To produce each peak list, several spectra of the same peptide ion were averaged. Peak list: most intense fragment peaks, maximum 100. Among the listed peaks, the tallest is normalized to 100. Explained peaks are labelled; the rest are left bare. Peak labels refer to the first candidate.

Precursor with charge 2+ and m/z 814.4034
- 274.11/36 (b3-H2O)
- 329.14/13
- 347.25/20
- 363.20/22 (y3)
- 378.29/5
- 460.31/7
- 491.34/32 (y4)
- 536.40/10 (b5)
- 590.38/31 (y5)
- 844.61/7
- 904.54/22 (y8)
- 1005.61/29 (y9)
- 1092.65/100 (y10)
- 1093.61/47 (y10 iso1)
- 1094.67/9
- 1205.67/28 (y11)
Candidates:
  FGSMISTSNIVQSEK | 99%
PTMs: none
Elemental formula: C69H114N18O25S
Theoretical neutral mass: 1626.7923 Da
Bond coverage: 7 of 14
Order not shown by the fragments: F1-M4, S8-I10, S13-K15

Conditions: Derived from Zea mays. For these spectra the fragmentation method was HCD. Fragments were measured at unit resolution, so match them within 0.5 m/z.